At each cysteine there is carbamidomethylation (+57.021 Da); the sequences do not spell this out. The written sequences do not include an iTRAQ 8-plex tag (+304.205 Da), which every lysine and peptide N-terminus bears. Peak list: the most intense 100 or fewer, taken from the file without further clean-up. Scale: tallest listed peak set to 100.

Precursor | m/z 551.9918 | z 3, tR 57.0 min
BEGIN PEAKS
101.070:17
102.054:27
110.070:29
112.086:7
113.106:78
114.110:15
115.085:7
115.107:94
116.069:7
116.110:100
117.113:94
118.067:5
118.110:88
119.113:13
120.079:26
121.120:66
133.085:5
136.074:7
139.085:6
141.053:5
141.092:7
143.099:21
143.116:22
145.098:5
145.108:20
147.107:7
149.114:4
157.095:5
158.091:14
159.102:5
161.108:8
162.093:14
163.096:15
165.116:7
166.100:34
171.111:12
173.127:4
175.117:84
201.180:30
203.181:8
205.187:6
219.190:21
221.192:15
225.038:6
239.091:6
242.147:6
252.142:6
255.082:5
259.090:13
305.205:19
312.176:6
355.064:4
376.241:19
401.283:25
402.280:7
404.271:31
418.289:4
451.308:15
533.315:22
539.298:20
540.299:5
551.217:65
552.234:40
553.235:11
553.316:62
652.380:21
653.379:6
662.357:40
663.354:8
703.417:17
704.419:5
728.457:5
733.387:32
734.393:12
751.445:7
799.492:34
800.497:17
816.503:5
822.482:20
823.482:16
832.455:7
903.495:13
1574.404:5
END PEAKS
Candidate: VEEAVAVLQVHR - 0.99
Modified residues: only the fixed ones | Elemental formula: C66[13C]7H124N21[15N]O21 | Monoisotopic mass: 1652.9517 Da | Share of listed intensity explained: 58% | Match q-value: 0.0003 | Measured neutral mass: 1652.954 Da | Residues whose order the peaks leave open: Q9-V10
Peak annotations:
101.07 immonium Q
102.05 immonium E
110.07 immonium H
112.09 immonium R-NH3
113.11 reporter ion
114.11 reporter ion
115.11 reporter ion
116.11 reporter ion
117.11 reporter ion
118.11 reporter ion
119.11 reporter ion
121.12 reporter ion
158.09 y1-NH3
175.12 y1
242.15 int(AVA)
312.18 y2
404.27 b1
533.32 b2
539.30 y4
540.30 y4 M+1
652.38 y5
653.38 y5 M+1
662.36 b3
663.35 b3 M+1
733.39 b4
734.39 b4 M+1
751.45 y6
822.48 y7
823.48 y7 M+1
832.46 b5
903.50 b6

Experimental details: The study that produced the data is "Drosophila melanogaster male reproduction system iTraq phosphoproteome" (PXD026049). Derived from Drosophila melanogaster. Sample conditions: material: male reproductive system (testis, accessory gland, ejaculatory duct, ejaculatory bulb); extract: TiO2 phosphopeptide enrichment; mixed conditions: Wolbachia wMel-infected and uninfected males, 3 replicates each. The digestion used trypsin. The instrument was Q Exactive HF, and the fragmentation method was HCD.